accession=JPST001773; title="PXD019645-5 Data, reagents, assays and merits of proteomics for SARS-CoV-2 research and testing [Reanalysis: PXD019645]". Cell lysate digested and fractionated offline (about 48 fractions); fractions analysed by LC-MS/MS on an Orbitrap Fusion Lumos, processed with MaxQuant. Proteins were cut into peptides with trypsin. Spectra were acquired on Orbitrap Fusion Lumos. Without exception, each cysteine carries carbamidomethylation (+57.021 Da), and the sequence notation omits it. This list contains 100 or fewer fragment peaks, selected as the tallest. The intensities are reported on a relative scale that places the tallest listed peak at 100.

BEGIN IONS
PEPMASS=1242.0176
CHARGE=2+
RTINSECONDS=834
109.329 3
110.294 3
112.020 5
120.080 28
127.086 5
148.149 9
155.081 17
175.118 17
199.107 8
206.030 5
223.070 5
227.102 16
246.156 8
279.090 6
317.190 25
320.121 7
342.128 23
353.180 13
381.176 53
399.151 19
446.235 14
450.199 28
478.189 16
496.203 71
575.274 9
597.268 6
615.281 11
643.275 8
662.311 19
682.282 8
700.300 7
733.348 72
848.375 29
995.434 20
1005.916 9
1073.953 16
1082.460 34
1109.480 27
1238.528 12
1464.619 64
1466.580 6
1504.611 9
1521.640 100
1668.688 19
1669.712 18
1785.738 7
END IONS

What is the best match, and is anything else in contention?
DGFPGPEDFGPEENFDASEEAAR
Certainty: 99%
Lower-ranked matches: none

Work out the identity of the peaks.
120.08 = imm F; 127.09 = internal PG-CO; 155.08 = internal PG; 175.12 = y1; 199.11 = internal PE-CO; 227.10 = internal PE; 246.16 = y2; 317.19 = y3; 320.12 = b3; 342.13 = internal PED; 381.18 = internal PGPE; 399.15 = internal GPED; 446.24 = y4; 496.20 = internal PGPED; 575.27 = y5; 643.28 = internal PGPEDF; 662.31 = y6; 682.28 = b7-H2O; 700.30 = b7; 733.35 = y7; 848.38 = y8; 995.43 = y9; 1073.95 = y20-NH3 2+; 1082.46 = y20 2+; 1109.48 = y10; 1238.53 = y11; 1464.62 = y13; 1504.61 = y14-NH3; 1521.64 = y14; 1668.69 = y15

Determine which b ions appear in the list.
b3 and b7.

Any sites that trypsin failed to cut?
No missed sites.